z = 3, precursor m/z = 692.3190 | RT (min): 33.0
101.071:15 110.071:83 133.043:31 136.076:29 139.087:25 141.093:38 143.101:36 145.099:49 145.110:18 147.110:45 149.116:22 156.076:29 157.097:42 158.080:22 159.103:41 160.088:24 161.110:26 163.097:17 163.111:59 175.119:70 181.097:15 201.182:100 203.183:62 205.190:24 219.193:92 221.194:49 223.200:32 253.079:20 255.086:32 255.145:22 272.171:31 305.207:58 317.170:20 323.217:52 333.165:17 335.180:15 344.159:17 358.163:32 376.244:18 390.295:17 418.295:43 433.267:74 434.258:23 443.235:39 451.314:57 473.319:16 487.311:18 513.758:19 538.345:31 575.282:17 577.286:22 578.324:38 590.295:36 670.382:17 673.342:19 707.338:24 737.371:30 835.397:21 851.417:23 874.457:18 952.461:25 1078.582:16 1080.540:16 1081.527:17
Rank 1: (+304.21)-QC(+57.02)NQC(+57.02)QTNFFGNPR (very high)
Modifications: an iTRAQ 8-plex tag on the N-terminus, carbamidomethylation on C2 and carbamidomethylation on C5
Molecular formula: C79[13C]7H131N28[15N]O27S2
Precursor mass error: -3.1 ppm
Share of listed intensity explained: 23%
Cleavages seen: 11 of 13
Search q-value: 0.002
From protein: Laminin subunit beta-1 (C7M84_007646, A0A423TBN1)
Position in protein: 967-980
Observed mass: 2073.935 Da
Order not shown by the fragments: C2-N3, G11-N12
Peak labels:
101.071 15 Q immonium
110.071 83 n/a
133.043 31 C(cam) immonium
136.076 29 n/a
139.087 25 n/a
141.093 38 n/a
143.101 36 n/a
145.099 49 n/a
145.110 18 n/a
147.110 45 n/a
149.116 22 n/a
156.076 29 n/a
157.097 42 n/a
158.080 22 n/a
159.103 41 n/a
160.088 24 n/a
161.110 26 n/a
163.097 17 n/a
163.111 59 n/a
175.119 70 y1
181.097 15 n/a
201.182 100 n/a
203.183 62 n/a
205.190 24 n/a
219.193 92 n/a
221.194 49 n/a
223.200 32 n/a
253.079 20 n/a
255.086 32 n/a
255.145 22 y2-NH3
272.171 31 y2
305.207 58 n/a
317.170 20 n/a
323.217 52 n/a
333.165 17 n/a
335.180 15 n/a
344.159 17 n/a
358.163 32 n/a
376.244 18 n/a
390.295 17 n/a
418.295 43 n/a
433.267 74 b1
434.258 23 n/a
443.235 39 y4
451.314 57 n/a
473.319 16 n/a
487.311 18 n/a
513.758 19 n/a
538.345 31 n/a
575.282 17 b2-H2O
577.286 22 n/a
578.324 38 n/a
590.295 36 y5
670.382 17 n/a
673.342 19 n/a
707.338 24 b3
737.371 30 y6
835.397 21 b4
851.417 23 y7
874.457 18 n/a
952.461 25 y8
1078.582 16 n/a
1080.540 16 y9
1081.527 17 n/a

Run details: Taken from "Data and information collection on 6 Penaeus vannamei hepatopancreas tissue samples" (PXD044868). This sample is of Penaeus vannamei origin. The sample: material: hepatopancreas; treatment: white spot syndrome virus infection; time: 12 h post infection. Digest: trypsin. Run on Q Exactive HF.